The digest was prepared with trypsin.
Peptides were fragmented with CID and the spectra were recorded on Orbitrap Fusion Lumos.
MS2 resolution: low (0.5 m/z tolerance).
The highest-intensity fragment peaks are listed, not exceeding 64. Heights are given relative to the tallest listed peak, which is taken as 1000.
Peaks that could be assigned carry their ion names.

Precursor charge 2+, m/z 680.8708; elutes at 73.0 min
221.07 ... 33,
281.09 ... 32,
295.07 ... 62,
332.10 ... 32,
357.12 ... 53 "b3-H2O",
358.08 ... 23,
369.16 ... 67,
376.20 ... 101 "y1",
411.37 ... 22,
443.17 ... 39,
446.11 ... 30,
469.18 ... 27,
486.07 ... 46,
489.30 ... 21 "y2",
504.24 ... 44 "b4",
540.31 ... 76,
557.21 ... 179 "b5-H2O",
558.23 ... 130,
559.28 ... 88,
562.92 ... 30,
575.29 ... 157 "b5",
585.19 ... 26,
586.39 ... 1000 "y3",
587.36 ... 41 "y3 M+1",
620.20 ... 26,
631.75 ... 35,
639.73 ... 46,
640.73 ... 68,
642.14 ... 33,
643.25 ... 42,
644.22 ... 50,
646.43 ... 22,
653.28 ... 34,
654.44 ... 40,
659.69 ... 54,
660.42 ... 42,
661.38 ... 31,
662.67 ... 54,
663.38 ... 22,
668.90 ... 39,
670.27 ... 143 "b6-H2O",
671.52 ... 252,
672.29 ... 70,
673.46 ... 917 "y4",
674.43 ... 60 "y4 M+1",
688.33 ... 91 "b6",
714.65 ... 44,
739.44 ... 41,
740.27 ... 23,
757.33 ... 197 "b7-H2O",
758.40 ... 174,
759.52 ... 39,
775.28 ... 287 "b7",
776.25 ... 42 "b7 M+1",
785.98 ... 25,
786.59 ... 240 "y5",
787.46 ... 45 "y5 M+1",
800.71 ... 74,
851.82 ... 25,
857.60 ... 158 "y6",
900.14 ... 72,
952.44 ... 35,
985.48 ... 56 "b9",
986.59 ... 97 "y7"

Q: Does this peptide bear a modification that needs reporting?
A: Yes. Reportable: a TMT 6/10/11-plex tag on K10.

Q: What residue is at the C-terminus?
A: K, that is, lysine.

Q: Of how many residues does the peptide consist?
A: Length: 10 residues.

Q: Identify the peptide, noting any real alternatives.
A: ENMEAISPLK(+229.16)
Match probability: 99%

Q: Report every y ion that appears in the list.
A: y1, y2, y3, y4, y5, y6 and y7.

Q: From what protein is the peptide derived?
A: Actin-like protein 6A (ACTL6A, O96019), residues 80 to 89.

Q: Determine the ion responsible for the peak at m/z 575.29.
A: At m/z 575.29: b5, corresponding to the first 5 residues (ENMEA), charge 1+.

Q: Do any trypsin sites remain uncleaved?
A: No site was missed.